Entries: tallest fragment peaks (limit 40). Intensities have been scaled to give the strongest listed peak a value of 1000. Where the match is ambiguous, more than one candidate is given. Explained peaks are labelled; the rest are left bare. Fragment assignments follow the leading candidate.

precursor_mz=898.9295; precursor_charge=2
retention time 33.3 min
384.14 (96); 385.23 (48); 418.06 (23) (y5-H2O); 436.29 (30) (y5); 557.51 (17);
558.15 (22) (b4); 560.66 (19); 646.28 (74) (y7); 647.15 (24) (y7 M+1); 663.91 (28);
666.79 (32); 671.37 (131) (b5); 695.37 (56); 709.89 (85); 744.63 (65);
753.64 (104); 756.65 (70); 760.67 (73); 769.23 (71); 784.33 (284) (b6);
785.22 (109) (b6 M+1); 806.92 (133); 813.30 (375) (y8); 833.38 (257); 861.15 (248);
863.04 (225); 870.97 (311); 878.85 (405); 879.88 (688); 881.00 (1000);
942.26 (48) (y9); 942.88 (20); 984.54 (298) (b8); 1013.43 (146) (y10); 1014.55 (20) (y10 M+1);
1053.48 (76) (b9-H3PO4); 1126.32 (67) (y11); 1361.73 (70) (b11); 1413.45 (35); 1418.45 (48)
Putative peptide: (+229.16)-AEGALLAES(+79.97)PLGSSDA
Match probability: 0.99
Lower-ranked matches: none
Precursor mass error: +0.0 ppm | Explained intensity: 30% | Backbone bonds with an ion: 7 of 15 | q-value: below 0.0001 | Source protein: C-type lectin domain family 14 member A (CLEC14A, Q86T13) | Position in protein: 475-490 | Species: Homo sapiens | Precursor neutral mass: 1795.844 Da | Order not fixed by the main ion series: A1-A4, P10-L11, G12-A16

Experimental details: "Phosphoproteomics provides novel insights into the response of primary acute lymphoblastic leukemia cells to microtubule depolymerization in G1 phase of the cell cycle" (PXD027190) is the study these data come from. Sample: Homo sapiens. Sample details: strain: ALL-5 primary acute lymphoblastic leukemia cells; material: cells (G1 phase, elutriated); health: acute lymphoblastic leukemia; medium: Iscove's Modified Dulbecco's Medium with supplements; extract: phosphopeptide enriched (TiO2 and Fe-NTA). Digestion enzyme: trypsin. Mass spectrometer: Orbitrap Fusion Lumos. MS2 resolution: low (0.5 m/z tolerance).